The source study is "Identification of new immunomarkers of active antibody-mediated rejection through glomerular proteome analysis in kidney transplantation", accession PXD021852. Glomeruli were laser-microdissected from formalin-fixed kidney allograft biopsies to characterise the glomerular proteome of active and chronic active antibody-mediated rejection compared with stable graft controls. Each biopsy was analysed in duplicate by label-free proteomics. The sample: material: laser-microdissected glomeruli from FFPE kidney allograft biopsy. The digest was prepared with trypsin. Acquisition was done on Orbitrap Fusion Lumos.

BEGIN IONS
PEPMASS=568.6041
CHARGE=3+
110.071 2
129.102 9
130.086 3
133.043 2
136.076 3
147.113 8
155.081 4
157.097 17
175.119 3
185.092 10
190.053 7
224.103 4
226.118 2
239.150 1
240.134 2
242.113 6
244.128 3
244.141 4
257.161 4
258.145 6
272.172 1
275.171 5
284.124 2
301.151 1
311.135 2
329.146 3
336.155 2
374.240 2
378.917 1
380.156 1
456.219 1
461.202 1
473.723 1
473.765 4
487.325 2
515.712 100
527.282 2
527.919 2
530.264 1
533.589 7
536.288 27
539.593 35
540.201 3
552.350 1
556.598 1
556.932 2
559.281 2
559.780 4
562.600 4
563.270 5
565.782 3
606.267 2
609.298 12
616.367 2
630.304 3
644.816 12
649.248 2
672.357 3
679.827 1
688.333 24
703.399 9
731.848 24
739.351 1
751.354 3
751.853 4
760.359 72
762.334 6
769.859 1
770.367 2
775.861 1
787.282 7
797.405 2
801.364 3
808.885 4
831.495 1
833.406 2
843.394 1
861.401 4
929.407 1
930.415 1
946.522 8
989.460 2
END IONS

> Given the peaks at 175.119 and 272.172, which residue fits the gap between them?
They sit 97.053 apart, and that matches proline (P) (residue mass 97.053).

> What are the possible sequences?
SPGSSASAIC(cam)RPTC(cam)PR, probability 0.99

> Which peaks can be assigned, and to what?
[(175.119, "y(1)"), (272.172, "y(2)"), (630.304, "y(5)"), (473.723, "y(7)^2"), (530.264, "y(8)^2"), (565.782, "y(9)^2"), (609.298, "y(10)^2"), (644.816, "y(11)^2"), (688.333, "y(12)^2"), (731.848, "y(13)^2"), (760.359, "y(14)^2"), (808.885, "y(15)^2"), (539.593, "y(15)^3"), (185.092, "b(2)"), (242.113, "b(3)"), (329.146, "b(4)"), (929.407, "y(7)-NH3"), (751.354, "y(14)-H2O^2"), (751.853, "y(14)-NH3^2"), (224.103, "b(3)-H2O"), (311.135, "b(4)-H2O"), (157.097, "a(2)"), (301.151, "a(4)"), (562.600, "parent-H2O^3"), (133.043, "C(cam) immonium"), (930.415, "y(7)-NH3+i")]